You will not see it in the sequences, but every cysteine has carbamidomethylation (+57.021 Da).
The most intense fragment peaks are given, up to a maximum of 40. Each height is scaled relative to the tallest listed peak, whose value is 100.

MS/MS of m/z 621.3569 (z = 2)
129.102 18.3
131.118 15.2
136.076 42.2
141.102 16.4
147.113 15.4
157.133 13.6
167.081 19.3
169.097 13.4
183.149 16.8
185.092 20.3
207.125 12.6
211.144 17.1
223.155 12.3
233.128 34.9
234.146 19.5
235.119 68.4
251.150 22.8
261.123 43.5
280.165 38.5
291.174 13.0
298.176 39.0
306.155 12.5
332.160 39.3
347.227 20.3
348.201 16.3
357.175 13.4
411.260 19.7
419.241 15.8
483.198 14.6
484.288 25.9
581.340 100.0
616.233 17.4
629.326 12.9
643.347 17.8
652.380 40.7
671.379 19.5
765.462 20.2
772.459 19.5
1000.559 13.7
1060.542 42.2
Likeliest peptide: LQDLPNLLTSK
Reliability: 90%
Lower-ranked matches: none close
Modified residues: none; Chemical formula: C55H96N14O18; Precursor mass error: -2.8 ppm; Intensity explained: 10%; Bonds covered: 5 of 10; Protein: SoxAX cytochrome complex subunit A (soxA, Q1LHT4); Organism: Cupriavidus metallidurans; Observed mass: 1240.699 Da; Order not fixed by the main ion series: L1-Q2, P5-T9
Marked peaks: y1-H2O (129.102), y1 (147.113), y2 (234.146), b3 (357.175), y7 (772.459), y9 (1000.559)

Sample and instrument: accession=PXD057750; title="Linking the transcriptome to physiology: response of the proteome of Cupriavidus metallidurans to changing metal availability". Species sampled: Cupriavidus metallidurans CH34. The sample: medium: Tris-buffered mineral salt medium with sodium gluconate. Proteolytic enzyme: trypsin. For these measurements the instrument was Orbitrap Exploris 480 and fragmentation was done by HCD.